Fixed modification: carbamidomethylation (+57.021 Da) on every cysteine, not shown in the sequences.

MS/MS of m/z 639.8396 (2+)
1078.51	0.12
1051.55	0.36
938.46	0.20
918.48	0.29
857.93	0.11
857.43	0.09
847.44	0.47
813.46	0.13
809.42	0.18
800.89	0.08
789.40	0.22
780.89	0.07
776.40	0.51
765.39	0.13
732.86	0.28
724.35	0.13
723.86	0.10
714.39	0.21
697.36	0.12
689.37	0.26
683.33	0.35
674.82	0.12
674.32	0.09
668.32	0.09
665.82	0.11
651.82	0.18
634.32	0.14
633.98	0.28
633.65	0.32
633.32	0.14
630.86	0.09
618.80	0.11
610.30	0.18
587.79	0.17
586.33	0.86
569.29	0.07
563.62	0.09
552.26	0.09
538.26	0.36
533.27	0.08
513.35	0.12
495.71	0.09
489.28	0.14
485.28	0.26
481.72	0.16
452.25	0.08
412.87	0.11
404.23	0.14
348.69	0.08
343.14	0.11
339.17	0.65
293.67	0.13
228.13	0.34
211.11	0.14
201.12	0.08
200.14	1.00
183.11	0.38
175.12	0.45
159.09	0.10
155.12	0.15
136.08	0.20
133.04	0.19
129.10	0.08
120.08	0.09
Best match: NILEYLEWAK - 99%
Modified residues: none; Mass error: -0.7 ppm; Explained intensity: 23%; Bond coverage: 5 of 9; Species: Homo sapiens; Residues the ladder does not order: N1-I2, Y5-L6, W8-K10
Marked peaks: y1-H2O+ = 129.10; imm(Y) = 136.08; imm(W) = 159.09; a2+ = 200.14; y2-NH3+ = 201.12; b2-NH3+ = 211.11; b2+ = 228.13; y3+ = 404.23; b4-H2O+ = 452.25; y4+ = 533.27; y6+ = 809.42; y7+ = 938.46; y8+ = 1051.55

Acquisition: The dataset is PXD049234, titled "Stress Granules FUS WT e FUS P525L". The sample comes from Homo sapiens. Peptides were generated by digestion with trypsin. The instrument in this experiment was Orbitrap Exploris 480; ions were fragmented by HCD.